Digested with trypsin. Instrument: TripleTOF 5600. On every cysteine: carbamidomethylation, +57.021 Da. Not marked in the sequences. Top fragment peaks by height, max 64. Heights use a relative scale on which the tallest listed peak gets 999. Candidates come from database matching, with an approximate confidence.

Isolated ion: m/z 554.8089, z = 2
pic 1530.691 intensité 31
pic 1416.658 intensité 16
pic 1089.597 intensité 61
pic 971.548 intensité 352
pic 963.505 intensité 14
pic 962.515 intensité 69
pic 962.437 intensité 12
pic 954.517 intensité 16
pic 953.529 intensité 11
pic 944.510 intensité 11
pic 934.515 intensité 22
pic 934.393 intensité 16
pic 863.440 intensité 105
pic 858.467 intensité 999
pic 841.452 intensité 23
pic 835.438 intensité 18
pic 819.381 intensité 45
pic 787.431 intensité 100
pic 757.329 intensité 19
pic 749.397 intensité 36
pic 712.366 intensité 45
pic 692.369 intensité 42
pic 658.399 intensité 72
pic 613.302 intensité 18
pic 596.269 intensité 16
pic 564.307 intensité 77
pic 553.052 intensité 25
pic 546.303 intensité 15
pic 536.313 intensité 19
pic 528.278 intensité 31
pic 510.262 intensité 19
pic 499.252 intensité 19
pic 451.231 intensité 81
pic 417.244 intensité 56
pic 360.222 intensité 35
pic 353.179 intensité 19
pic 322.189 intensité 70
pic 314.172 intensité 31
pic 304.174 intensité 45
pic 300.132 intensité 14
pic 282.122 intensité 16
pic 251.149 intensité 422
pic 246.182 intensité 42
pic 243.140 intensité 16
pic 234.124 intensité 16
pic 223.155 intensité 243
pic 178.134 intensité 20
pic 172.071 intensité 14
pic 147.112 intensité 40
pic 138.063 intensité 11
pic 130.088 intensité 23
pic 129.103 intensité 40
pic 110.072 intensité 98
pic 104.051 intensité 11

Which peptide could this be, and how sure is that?
* HLAEIQGNVK	firm

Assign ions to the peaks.
147.112 [y1] | 246.182 [y2] | 360.222 [y3] | 417.244 [y4] | 658.399 [y6] | 787.431 [y7] | 858.467 [y8] | 971.548 [y9] | 251.149 [b2] | 322.189 [b3] | 451.231 [b4] | 564.307 [b5] | 692.369 [b6] | 749.397 [b7] | 863.440 [b8] | 962.515 [b9] | 129.103 [y1-H2O] | 130.088 [y1-NH3] | 528.278 [y5-NH3] | 841.452 [y8-NH3] | 953.529 [y9-H2O] | 954.517 [y9-NH3] | 304.174 [b3-H2O] | 944.510 [b9-H2O] | 223.155 [a2] | 835.438 [a8] | 934.515 [a9] | 546.303 [p-NH3++] | 172.071 [GN internal] | 300.132 [QGN internal] | 314.172 [LAE internal] | 110.072 [immonium H]

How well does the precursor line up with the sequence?
m/z calculated: 554.8091. Resulting error: -0.4 ppm.

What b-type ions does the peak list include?
b2, b3, b4, b5, b6, b7, b8 and b9.